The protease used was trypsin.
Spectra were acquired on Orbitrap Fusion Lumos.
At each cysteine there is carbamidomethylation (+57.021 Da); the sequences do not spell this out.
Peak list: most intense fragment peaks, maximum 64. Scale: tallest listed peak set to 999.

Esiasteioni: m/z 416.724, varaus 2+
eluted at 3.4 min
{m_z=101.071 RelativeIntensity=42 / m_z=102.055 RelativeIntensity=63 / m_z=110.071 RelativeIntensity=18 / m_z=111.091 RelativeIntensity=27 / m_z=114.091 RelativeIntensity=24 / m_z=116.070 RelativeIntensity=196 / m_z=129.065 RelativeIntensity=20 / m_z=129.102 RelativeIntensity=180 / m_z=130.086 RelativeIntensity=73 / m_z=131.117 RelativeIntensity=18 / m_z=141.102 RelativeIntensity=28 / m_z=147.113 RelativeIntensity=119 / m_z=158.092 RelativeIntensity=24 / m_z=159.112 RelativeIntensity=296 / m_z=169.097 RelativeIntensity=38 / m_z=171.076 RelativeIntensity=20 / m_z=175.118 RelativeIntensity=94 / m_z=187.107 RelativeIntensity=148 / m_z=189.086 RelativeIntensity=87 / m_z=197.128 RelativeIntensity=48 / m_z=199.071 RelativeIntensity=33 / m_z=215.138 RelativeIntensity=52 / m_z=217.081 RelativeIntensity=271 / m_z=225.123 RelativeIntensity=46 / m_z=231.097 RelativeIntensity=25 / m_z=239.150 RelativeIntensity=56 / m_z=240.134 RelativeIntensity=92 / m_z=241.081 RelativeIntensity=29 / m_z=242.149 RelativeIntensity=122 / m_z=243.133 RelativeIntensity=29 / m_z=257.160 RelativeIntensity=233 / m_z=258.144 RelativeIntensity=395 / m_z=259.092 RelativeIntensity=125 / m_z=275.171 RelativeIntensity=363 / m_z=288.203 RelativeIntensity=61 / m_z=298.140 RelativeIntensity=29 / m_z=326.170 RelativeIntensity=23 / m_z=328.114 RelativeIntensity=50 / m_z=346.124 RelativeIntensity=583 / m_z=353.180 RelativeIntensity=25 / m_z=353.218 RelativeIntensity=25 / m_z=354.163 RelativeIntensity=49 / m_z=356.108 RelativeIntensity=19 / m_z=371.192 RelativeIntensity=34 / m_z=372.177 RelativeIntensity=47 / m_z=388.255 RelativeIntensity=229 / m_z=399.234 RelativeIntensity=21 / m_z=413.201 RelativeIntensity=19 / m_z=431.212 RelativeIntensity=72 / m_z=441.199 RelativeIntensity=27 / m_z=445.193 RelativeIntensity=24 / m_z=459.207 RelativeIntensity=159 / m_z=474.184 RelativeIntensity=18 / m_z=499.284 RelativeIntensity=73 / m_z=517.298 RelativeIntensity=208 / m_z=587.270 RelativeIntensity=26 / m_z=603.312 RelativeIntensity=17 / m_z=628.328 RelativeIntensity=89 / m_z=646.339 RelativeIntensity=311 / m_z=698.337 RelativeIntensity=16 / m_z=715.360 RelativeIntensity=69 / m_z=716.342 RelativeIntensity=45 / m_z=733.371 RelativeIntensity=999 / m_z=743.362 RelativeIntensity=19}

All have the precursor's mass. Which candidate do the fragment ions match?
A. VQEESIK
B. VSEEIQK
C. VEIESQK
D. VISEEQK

Candidate B.

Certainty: secure
Peak labels: {"101.071": "imm(Q)", "102.055": "imm(E)", "129.102": "y(1)-18", "130.086": "y(1)-17", "147.113": "y(1)", "159.112": "a(2)", "169.097": "b(2)-18", "187.107": "b(2)", "189.086": "int SE-28", "199.071": "int SE-18", "215.138": "int EI-28", "217.081": "int SE", "225.123": "int EI-18", "231.097": "int EE-28", "241.081": "int EE-18", "242.149": "int IQ", "243.133": "int EI", "257.160": "y(2)-18", "258.144": "y(2)-17", "259.092": "int EE", "275.171": "y(2)", "298.140": "b(3)-18", "328.114": "int SEE-18", "346.124": "int SEE", "353.180": "int EIQ-18", "354.163": "int EEI-18", "371.192": "int EIQ", "372.177": "int EEI", "388.255": "y(3)", "445.193": "b(4)", "459.207": "int SEEI", "499.284": "y(4)-18", "517.298": "y(4)", "628.328": "y(5)-18", "646.339": "y(5)", "715.360": "y(6)-18", "716.342": "y(6)-17", "733.371": "y(6)"}